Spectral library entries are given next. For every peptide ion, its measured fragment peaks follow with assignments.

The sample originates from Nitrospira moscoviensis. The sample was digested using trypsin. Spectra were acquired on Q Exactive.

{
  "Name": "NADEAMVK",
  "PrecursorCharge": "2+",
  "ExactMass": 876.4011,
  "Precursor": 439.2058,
  "productMz": [70.029,70.066,72.081,74.060,84.045,84.081,86.097,87.055,88.039,99.055,101.071,102.055,104.053,112.087,113.071,115.050,120.080,124.039,129.065,129.102,130.086,136.075,141.065,147.112,157.060,157.096,158.092,159.076,169.060,175.070,175.118,185.091,186.087,187.071,187.107,199.179,201.086,207.112,212.101,228.169,245.075,246.180,267.059,316.112,332.125,338.198,377.221,385.168,387.147,397.133,400.265,422.178,425.127,447.153,448.257,467.140,488.254,528.324,559.284,577.296,675.383,692.327,693.320,694.339],
  "int": [22.9,83.3,50.4,13.3,22.2,56.1,83.2,80.9,85.1,10.6,18.6,17.5,18.7,11.1,19.7,7.9,51.8,8.8,17.6,66.3,46.9,9.3,48.7,87.9,8.6,45.1,100.0,13.2,11.6,12.7,30.5,14.0,31.7,10.4,12.6,9.0,9.4,13.9,8.4,8.1,17.2,46.4,13.2,56.5,8.8,15.2,21.9,7.9,8.8,9.1,8.0,15.1,7.9,12.3,23.7,18.4,10.9,24.1,9.3,16.7,12.5,21.6,10.1,14.0],
  "label": ["","","Imm-V","","Imm-E-18","Imm-K-17","","a1","Imm-D","","","Imm-E","Imm-M","","","","","","","y1-18","y1-17","","","y1","","","a2","","b2-17","","","","b2","","","","","","","y2-18","","y2","","internal ADE","internal EAM","","y3","","internal ADEA","","","","","internal DEAM","y4","","","","y5-18","y5","","y6","",""]
}
Certainty: very high, 99%

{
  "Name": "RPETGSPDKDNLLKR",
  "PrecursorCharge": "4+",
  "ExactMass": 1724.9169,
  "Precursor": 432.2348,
  "productMz": [120.080,129.102,130.065,130.086,136.075,147.112,157.107,158.091,166.049,175.118,183.076,185.091,200.102,213.086,216.097,226.117,232.139,233.622,242.185,244.128,254.160,257.122,260.195,262.133,303.212,322.215,365.191,366.879,377.145,383.202,388.704,395.201,416.297,423.739,435.264,440.217,443.775,466.238,484.248,496.250,497.245,501.288,513.274,529.378,532.274,533.266,534.270,540.811,541.268,549.814,583.286,600.310,609.334,610.292,628.300,636.331,643.422,666.354,735.401,741.425,758.447,777.383,886.537,1001.563],
  "int": [7.8,64.6,9.7,19.0,5.6,22.8,5.7,6.1,9.8,50.6,25.7,9.3,20.9,10.6,5.8,8.8,5.4,5.6,6.2,7.2,34.2,10.0,12.4,6.8,26.7,5.4,8.7,24.7,6.0,19.2,12.1,10.3,27.1,8.0,5.8,5.8,22.0,10.3,8.4,24.5,7.1,27.8,12.4,5.7,7.5,27.3,27.5,6.1,49.4,35.4,6.9,14.3,7.6,6.8,18.9,10.7,19.4,100.0,16.2,6.8,30.2,15.0,11.8,13.9],
  "label": ["","","","","","","y1-18","y1-17","","y1","","internal SP","","internal PD","","","","b4-18(2+)","internal LK","internal DK","b2","","","b5-18(2+)","y2","y5(2+)","b3-18","y9(3+)","","b3","","","y3","","y7-17(2+)","","y7(2+)","b4-18","b4","","","y8(2+)","a5","y4","","","","y9-18(2+)","b5","y9(2+)","","a6","","b6-18","b6","","y5","","","y6-17","y6","","y7","y8"]
}
Certainty: very high, 99%

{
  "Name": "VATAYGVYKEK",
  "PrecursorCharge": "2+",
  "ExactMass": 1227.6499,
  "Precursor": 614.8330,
  "productMz": [86.097,101.072,110.072,112.088,115.087,120.081,123.081,129.103,130.087,136.076,141.102,143.118,145.097,147.113,153.582,155.082,157.109,169.087,171.113,173.092,175.120,183.102,199.144,207.113,213.161,226.118,226.154,227.139,229.119,240.135,242.151,244.168,254.150,258.146,272.160,276.156,289.820,292.166,297.193,301.021,301.058,320.162,325.189,336.155,343.198,357.068,400.232,403.196,404.252,421.209,443.738,470.369,567.319,577.297,610.313,666.381,723.410,740.364,766.425,828.490,836.139,886.467,957.494,1058.538],
  "int": [35.3,12.8,24.0,11.0,7.9,6.9,46.5,100.0,14.9,57.3,7.0,79.3,34.4,28.1,7.5,17.8,7.9,23.9,88.9,32.8,33.2,11.9,13.1,13.9,6.3,29.2,7.1,8.8,27.9,16.3,13.7,7.9,36.4,23.7,26.1,19.6,6.2,30.8,13.2,6.7,7.3,17.5,18.2,7.7,6.1,16.3,33.1,6.5,23.7,7.1,9.0,6.4,29.1,13.1,6.4,10.8,40.8,11.5,7.9,33.4,8.9,52.7,18.7,21.9],
  "label": ["","","","","","","","y1-18","y1-17","Imm-Y","","a2","internal AT-28","y1","","internal AT-18","","","b2","internal AT","","","","","","","","","","","","a3","b3-18","y2-18","b3","y2","","internal YK","","","","internal YGV","b4-18","internal TAY","b4","","","internal YKE-18","y3","internal YKE","y7(2+)","","y4","","","y5","y6","","","","","y7","y8","y9"]
}
Certainty: very high, 99%

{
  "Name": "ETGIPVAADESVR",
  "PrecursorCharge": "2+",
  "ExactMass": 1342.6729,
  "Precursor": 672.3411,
  "productMz": [92.912,98.745,116.323,117.590,137.922,143.117,153.583,169.133,195.076,197.129,213.086,224.102,231.098,242.113,248.247,252.097,270.107,276.966,288.117,355.196,361.220,373.207,470.368,472.244,490.258,747.354,836.176,846.417,943.479],
  "int": [9.6,6.1,6.1,7.1,5.9,24.2,5.8,20.5,27.2,10.3,17.5,11.7,9.7,7.6,6.0,9.3,21.2,6.1,28.3,19.0,8.1,9.0,7.2,8.3,12.6,29.2,7.5,8.1,100.0],
  "label": ["","","","","","","","internal PV-28","","internal PV","b2-18","","b2","","","","b3-18","","b3","","y3","","","y9(2+)","y4","y7","","y8","y9"]
}
Certainty: very high, 99%